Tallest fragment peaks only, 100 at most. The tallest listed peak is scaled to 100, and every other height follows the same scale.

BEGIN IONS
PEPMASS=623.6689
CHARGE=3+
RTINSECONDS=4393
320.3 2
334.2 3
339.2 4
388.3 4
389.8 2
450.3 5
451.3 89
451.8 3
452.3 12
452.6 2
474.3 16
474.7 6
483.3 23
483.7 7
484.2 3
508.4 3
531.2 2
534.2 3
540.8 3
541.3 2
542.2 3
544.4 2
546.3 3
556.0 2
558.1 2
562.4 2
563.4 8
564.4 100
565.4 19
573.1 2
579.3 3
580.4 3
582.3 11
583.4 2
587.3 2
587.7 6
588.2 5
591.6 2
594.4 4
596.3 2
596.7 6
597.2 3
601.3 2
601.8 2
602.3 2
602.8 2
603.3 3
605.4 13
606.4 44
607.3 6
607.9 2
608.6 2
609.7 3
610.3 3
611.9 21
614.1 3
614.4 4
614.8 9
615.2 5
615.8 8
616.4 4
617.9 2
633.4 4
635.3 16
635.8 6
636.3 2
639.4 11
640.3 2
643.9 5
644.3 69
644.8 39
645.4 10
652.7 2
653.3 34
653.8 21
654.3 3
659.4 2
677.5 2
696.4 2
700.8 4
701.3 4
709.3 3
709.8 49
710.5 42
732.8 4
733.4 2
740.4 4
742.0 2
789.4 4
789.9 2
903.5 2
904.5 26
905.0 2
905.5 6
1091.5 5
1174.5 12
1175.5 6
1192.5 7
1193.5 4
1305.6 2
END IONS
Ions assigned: y1+ +K[+304.2071] = 451.3, y2+ +L = 564.4, y3+ +I = 677.5, b5+ = 534.2, b6+ +V = 633.4, b11+ = 1091.5, b12+ +T = 1192.5, b13+ +I = 1305.6, b13++ = 653.3, b14++ +L = 709.8, b6-H2O+ = 615.2, b12-H2O+ = 1174.5, b13-H2O++ = 644.3, a6+ = 605.4, y2+ 13C = 565.4, b12-H2O+ 13C = 1175.5, b12+ 13C = 1193.5
Sequence: DASLM[+15.9949]VTNDGATILK[+304.2071]
Chance of being right: 99%
Modified residues: oxidation on M5 and a TMTpro tag on K15 | Explained intensity: 45% | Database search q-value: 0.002 | Measured neutral mass: 1867.985 Da | Order not shown by the fragments: D1-M5, T7-A11

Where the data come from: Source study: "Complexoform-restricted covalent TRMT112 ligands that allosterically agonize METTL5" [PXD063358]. The origin of the sample is Homo sapiens. Sample details: strain: Ramos; material: cells; extract: streptavidin enrichment of probe-labelled proteins (protein-directed ABPP); method: TMT multiplex, MS3, Orbitrap; multiplexed conditions: DMSO or competitors FWG-1A, FWG-1B, FWG-2A, FWG-2B (50 µM, 3 h) followed by alkyne probes FWG-3A, FWG-3B, FWG-4A, FWG-4B (10 µM, 1 h); fraction: 05. Proteins were cut into peptides with trypsin. Acquired with CID fragmentation. The fragment scans are low resolution (about ±0.5 m/z).